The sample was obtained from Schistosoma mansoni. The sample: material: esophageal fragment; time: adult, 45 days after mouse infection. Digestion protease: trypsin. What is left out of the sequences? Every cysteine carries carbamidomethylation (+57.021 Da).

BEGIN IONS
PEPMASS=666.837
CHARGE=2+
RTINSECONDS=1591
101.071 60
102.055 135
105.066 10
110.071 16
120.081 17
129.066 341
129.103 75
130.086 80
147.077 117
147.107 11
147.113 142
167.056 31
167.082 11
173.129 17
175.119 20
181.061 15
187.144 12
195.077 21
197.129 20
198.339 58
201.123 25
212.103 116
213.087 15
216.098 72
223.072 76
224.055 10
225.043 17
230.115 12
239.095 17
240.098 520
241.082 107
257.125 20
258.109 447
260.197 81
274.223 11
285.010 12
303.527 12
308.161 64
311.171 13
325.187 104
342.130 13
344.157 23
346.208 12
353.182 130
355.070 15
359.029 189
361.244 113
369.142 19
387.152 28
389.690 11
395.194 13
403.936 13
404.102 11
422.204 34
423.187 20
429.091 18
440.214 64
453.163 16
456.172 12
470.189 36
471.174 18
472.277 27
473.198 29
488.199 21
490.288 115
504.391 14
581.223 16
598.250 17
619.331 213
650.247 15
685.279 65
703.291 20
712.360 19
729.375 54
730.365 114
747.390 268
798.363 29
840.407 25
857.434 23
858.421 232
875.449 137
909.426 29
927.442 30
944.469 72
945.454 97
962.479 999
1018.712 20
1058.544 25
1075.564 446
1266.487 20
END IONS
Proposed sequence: EQISQQEETIK [99%]
Mods: none | Elemental formula: C55H93N15O23 | Share of listed intensity explained: 72% | Protein match: Paramyosin (A0A3Q0KEE5) | Residues: 74-84 | Taxon: Schistosoma mansoni | Order not fixed by the main ion series: E1-Q2
Peak annotations: imm Q at 101.07, a1 at 102.06, y1-H2O at 129.10, y1-NH3 at 130.09, y1 at 147.11, int(IS-CO) at 173.13, int(IS) at 201.12, int(SQ) at 216.10, a2 at 230.12, b2-H2O at 240.10, b2-NH3 at 241.08, int(QQ) at 257.13, b2 at 258.11, y2 at 260.20, int(SQQ) at 344.16, b3-H2O at 353.18, y3 at 361.24, int(QEE-H2O) at 369.14, int(QEE) at 387.15, b4-H2O at 440.21, y4-H2O at 472.28, int(SQQE) at 473.20, int(QEET) at 488.20, y4 at 490.29, y5 at 619.33, y6-H2O at 729.38, y6-NH3 at 730.37, y6 at 747.39, y7-H2O at 857.43, y7-NH3 at 858.42, y7 at 875.45, y8-H2O at 944.47, y8-NH3 at 945.45, y8 at 962.48, y9-NH3 at 1058.54, y9 at 1075.56